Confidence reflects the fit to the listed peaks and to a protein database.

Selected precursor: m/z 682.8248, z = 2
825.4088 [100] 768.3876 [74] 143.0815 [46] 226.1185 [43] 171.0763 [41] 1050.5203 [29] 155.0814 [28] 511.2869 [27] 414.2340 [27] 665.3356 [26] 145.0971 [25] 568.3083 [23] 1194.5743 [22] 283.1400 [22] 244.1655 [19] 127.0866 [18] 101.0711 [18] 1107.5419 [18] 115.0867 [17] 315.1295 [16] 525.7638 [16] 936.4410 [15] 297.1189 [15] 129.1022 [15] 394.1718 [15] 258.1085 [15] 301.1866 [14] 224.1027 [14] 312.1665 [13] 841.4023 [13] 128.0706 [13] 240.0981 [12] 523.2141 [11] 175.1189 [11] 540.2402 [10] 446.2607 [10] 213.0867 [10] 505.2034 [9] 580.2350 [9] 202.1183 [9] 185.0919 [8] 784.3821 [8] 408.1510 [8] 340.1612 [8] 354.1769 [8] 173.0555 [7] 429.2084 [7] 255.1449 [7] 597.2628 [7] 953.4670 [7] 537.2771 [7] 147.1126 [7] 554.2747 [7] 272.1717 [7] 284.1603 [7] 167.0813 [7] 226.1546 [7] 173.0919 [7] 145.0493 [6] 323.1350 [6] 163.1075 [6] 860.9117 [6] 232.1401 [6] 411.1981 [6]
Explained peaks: 101.0711 = imm Q; 127.0866 = internal GP-CO; 129.1022 = y1-H2O; 143.0815 = a2; 147.1126 = y1; 155.0814 = internal GP; 171.0763 = b2; 226.1185 = internal PQ; 226.1546 = y2-H2O; 240.0981 = b3-H2O; 244.1655 = y2; 258.1085 = b3; 283.1400 = internal GPQ; 284.1603 = y3-NH3; 297.1189 = b4-H2O; 301.1866 = y3; 315.1295 = b4; 340.1612 = internal GPQG; 394.1718 = b5-H2O; 414.2340 = y4; 511.2869 = y5; 523.2141 = b6-NH3; 525.7638 = y11^2; 540.2402 = b6; 554.2747 = y12^2; 568.3083 = y6; 580.2350 = b7-NH3; 597.2628 = b7; 768.3876 = y8; 825.4088 = y9; 936.4410 = y10-NH3; 953.4670 = y10; 1050.5203 = y11; 1107.5419 = y12; 1194.5743 = y13
Candidate: GP(ox)SGPQGP(ox)SGPP(ox)GPK
Probability: 75%
Other possibilities: anything else (confidence 25%)
Precursor neutral mass: 1363.635 Da

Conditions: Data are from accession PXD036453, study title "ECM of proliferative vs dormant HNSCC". Species in the dataset: Homo sapiens and Mus musculus. Tumors mechanically disrupted, decellularized by sequential buffer extraction (CNCS kit) to enrich insoluble ECM; reduced (DTT), alkylated, PNGaseF-deglycosylated, Lys-C/trypsin digested, desalted; label-free LC-MS/MS on Orbitrap. The sample: strain: HEp3; material: tumor xenograft; health: head and neck squamous cell carcinoma; tumor state: proliferative; extract: decellularized ECM-enriched insoluble fraction. Digestion: trypsin. Note that the instrument was LTQ Orbitrap Velos.